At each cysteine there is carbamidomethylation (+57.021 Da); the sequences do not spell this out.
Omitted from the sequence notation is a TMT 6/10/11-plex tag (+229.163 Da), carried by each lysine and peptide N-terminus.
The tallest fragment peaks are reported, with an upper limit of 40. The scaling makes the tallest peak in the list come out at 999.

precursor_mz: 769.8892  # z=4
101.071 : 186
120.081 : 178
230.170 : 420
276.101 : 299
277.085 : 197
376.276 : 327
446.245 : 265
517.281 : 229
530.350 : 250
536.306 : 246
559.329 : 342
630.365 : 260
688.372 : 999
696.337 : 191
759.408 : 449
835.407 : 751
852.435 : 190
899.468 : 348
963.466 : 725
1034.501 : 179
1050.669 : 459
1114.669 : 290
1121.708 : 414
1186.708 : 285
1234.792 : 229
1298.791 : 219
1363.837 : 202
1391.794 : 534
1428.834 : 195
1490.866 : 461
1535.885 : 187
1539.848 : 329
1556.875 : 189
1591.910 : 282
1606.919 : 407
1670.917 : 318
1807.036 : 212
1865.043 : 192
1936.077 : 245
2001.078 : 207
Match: GYDKELLNVTPEDWDFCCK, 90%
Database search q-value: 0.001
Observed mass: 3075.528 Da
Residues whose order the peaks leave open: G1-N8, P11-F16
Peaks accounted for:
| m/z | ion |
|---|---|
| 120.081 | Imm-F |
| 230.170 | tag ion |
| 376.276 | y1 |
| 536.306 | y2 |
| 696.337 | y3 |
| 1391.794 | b8 |
| 1490.866 | b9 |
| 1591.910 | b10 |

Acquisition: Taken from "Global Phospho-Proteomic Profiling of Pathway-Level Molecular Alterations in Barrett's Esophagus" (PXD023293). Derived from Homo sapiens. Conditions of this sample: material: esophageal biopsy; multiplexed: Barrett's esophagus, paired adjacent normal and non-Barrett's control biopsies. Enzyme: trypsin. Spectra from Q Exactive HF-X. Where isotope peaks gave a fragment's charge, it was converted to its singly charged m/z.